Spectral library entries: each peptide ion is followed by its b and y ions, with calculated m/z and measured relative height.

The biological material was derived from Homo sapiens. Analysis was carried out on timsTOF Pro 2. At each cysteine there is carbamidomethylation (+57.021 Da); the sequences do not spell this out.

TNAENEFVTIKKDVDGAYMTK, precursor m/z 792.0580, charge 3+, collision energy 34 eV
(287.135 753) b3
(379.201 519) y3
(530.221 623) b5
(628.321 532) y11^2
(659.263 480) b6
(670.323 272) y6
(688.364 623) b12^2
(735.387 934) y13^2
(785.350 441) y7
(795.412 571) b14^2
(858.455 143) y15^2
(884.418 688) y8
(922.977 999) y16^2
(979.998 700) y17^2
(998.487 389) b18^2
(1064.007 818) b19^2
(1080.038 804) y19^2
(1114.531 688) b20^2
(1255.635 130) y11

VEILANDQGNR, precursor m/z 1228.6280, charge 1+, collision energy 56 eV
(342.202 468) b3
(455.286 630) b4
(474.242 999) y4
(589.269 288) y5
(703.312 441) y6
(887.433 423) y8
(1000.517 252) y9
(1054.516 216) b10

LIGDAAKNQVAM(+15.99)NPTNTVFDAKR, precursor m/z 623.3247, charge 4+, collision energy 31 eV
(227.175 386) b2
(318.677 588) y5^2
(374.251 218) y3
(399.224 722) b4
(456.251 839) b9^2
(475.756 596) y8^2
(489.278 378) y4
(541.304 437) b11^2
(574.807 999) y10^2
(614.821 588) b12^2
(631.828 588) y11^2
(636.346 445) y5
(669.393 285) b7
(705.346 302) y12^2
(720.369 319) b14^2
(735.415 588) y6
(740.864 109) y13^2
(783.436 630) b8
(836.462 302) y7
(854.428 428) y15^2
(911.449 487) y16^2
(950.505 655) y8
(975.497 798) y17^2
(1010.563 285) b10
(1011.015 529) y18^2
(1051.553 470) y9
(1132.558 798) y21^2
(1148.606 630) y10
(1228.635 403) b12

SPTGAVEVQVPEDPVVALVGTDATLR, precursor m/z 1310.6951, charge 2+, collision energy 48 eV
(513.267 984) b6
(575.315 507) y5
(642.309 680) b7
(676.362 391) y6
(733.384 999) y7
(741.378 825) b8
(832.452 159) y8
(869.436 565) b9
(945.536 753) y9
(968.505 622) b10
(1016.573 188) y10
(1115.642 174) y11
(1309.627 550) b13
(1311.763 333) y13
(1652.885 145) y16

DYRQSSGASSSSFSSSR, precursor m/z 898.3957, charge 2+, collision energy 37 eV
(262.151 359) y2
(435.199 999) b3
(844.380 543) y8
(1059.470 202) y11
(1233.534 210) y13

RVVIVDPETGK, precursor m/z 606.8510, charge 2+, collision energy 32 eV
(305.182 301) y3
(355.245 301) b3
(434.225 410) y4
(468.329 236) b4
(531.277 973) y5
(567.398 436) b5
(646.304 227) y6
(682.425 999) b6
(908.520 266) b8
(1009.568 284) b9
(1066.589 96) b10